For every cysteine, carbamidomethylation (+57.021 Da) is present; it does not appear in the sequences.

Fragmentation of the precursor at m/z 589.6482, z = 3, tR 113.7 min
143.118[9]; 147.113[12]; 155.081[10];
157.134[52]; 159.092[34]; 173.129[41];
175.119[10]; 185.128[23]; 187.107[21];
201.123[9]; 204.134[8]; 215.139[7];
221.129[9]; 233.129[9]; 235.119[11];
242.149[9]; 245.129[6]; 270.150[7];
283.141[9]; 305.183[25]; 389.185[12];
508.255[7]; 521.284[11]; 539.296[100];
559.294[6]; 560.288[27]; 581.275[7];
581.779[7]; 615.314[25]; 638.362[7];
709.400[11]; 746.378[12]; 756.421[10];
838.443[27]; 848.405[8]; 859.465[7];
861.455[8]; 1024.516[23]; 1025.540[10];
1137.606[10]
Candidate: ALGPYQLWEAVPHTGK (very high)
Mods: none
Formula: C83H123N21O22
Calculated monoisotopic mass: 1765.9152 Da
Precursor error: +4.3 ppm
Intensity explained: 63%
Backbone bonds with an ion: 11 of 15
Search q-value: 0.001
Protein's organism: Bdellovibrio bacteriovorus
Stretches of unproven order: A1-L2, P4-Q6, P12-H13
Assigned peaks: 147.11 -> y_1, 155.08 -> int. GP, 157.13 -> a_2, 159.09 -> imm W, 185.13 -> b_2, 187.11 -> y_2-NH3, 204.13 -> y_2, 235.12 -> int. PH, 242.15 -> b_3, 270.15 -> y_5++, 305.18 -> y_3, 389.19 -> int. PYQ, 521.28 -> y_5-H2O, 539.30 -> y_5, 638.36 -> y_6, 709.40 -> y_7, 838.44 -> y_8, 1024.52 -> y_9, 1137.61 -> y_10

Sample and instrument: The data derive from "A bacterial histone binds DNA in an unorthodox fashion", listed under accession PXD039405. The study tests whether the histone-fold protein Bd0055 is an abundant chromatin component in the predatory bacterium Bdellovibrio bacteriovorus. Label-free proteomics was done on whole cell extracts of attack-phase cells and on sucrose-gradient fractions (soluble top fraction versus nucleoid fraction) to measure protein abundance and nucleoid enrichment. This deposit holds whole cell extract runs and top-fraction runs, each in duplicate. Sample conditions: organism: Bdellovibrio bacteriovorus; material: cells; extract: whole cell extract; method: Q Exactive, HCD, 120 min gradient. The digesting enzyme was trypsin. Precursor fragmentation: HCD.